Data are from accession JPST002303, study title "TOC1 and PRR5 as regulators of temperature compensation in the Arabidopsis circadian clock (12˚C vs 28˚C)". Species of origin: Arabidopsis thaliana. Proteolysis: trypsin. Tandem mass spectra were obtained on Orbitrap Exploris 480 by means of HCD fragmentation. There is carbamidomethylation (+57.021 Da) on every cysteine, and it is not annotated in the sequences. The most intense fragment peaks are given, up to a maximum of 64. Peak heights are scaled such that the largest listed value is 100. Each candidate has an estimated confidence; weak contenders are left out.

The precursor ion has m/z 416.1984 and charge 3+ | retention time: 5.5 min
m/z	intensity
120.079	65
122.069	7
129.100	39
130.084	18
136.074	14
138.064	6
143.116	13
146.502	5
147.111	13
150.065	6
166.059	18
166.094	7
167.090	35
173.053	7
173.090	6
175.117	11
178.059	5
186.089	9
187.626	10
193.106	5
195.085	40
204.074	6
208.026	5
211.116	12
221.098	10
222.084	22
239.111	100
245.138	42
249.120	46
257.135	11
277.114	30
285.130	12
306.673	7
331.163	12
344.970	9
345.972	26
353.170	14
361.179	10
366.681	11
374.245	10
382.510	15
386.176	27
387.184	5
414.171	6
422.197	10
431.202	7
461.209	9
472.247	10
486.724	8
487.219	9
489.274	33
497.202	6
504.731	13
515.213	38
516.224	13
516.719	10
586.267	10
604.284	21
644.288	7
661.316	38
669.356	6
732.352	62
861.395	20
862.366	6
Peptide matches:
* THFEAGDDRAK (confidence 99%)
Elemental formula: C52H79N17O19
Calculated mass: 1245.5738 Da
Mass error: -0.4 ppm
Backbone bonds with an ion: 9 of 10
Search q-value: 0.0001
Precursor neutral mass: 1245.573 Da
Peak labels:
b2 239.11
immonium F 120.08
y7 732.35
internal FE-28 249.12
y4^2+ 245.14
y1-18 129.10
y6 661.32
b9^2+ 515.21
y4 489.27
internal FE 277.11
b3 386.18
y8 861.40
y1-17 130.08
y10^3+ 382.51
y1 147.11
y9^2+ 504.73
internal HF 285.13
a2 211.12
y6^2+ 331.16
y7^2+ 366.68
internal HF-28 257.14
y4-17 472.25
y3 374.25
y3^2+ 187.63
b2-18 221.10
y8-18^2+ 422.20
y6-17 644.29
internal GD 173.05
y8^2+ 431.20
b4-18 497.20
internal HFE 414.17